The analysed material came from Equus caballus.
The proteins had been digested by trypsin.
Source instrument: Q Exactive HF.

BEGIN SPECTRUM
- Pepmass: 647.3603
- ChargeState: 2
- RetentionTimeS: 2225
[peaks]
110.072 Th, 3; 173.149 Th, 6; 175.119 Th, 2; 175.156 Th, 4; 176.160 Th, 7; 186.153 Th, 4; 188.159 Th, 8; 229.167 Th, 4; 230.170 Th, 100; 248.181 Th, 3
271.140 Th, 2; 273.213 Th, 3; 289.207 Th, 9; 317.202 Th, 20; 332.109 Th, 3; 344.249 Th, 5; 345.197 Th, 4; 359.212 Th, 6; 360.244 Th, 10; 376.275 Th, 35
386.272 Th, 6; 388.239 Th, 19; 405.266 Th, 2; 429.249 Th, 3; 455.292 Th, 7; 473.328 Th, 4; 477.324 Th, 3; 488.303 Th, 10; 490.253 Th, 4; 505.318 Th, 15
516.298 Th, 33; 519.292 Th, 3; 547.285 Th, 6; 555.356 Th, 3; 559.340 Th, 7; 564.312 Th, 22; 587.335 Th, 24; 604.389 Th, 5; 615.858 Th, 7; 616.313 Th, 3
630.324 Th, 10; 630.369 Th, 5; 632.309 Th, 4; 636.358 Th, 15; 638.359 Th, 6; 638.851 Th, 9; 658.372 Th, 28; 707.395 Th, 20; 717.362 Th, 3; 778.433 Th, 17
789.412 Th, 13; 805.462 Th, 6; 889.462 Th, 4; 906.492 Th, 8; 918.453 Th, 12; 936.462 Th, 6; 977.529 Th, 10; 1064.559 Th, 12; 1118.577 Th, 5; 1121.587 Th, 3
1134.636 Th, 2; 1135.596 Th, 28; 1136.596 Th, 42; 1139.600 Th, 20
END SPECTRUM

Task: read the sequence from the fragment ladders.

Since the precursor at m/z 647.3603 has charge 2+, its neutral mass is 1292.706 Da.

y series, C-terminal residue first, counted from water plus a proton (19.018):
y1 376.275: +357.257 = K(+229.16)
y2 505.318: +129.043 = E
y3 636.358: +131.040 = M
y4 707.395: +71.037 = A
y5 778.433: +71.038 = A
y6 906.492: +128.059 = Q
y7 977.529: +71.037 = A
Delta (MH+ - last y): 316.18 = S with the terminal +229.16

b fragments, read from the N-terminus, starting with one proton (1.007):
b1 317.202: +316.195 = S with the terminal +229.16
b2 388.239: +71.037 = A
b3 516.298: +128.059 = Q
b4 587.335: +71.037 = A
b5 658.372: +71.037 = A
b6 789.412: +131.040 = M
b7 918.453: +129.041 = E
Between the last b ion and the whole peptide (MH+ - H2O): 357.25 = K(+229.16)

So the match is (tmt)-SAQAAMEK(tmt), and its mass works out to 1292.716 Da.

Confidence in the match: secure
Assigned peaks: 230.170 whole tag; 271.140 int AQA; 289.207 a1; 317.202 b1; 345.197 y4-H2O 2+; 360.244 a2; 376.275 y1; 388.239 b2; 488.303 a3; 505.318 y2; 516.298 b3; 559.340 a4; 587.335 b4; 630.369 a5; 636.358 y3; 638.359 p-H2O 2+; 638.851 p-NH3 2+; 658.372 b5; 707.395 y4; 778.433 y5; 789.412 b6; 889.462 y6-NH3; 906.492 y6; 918.453 b7; 977.529 y7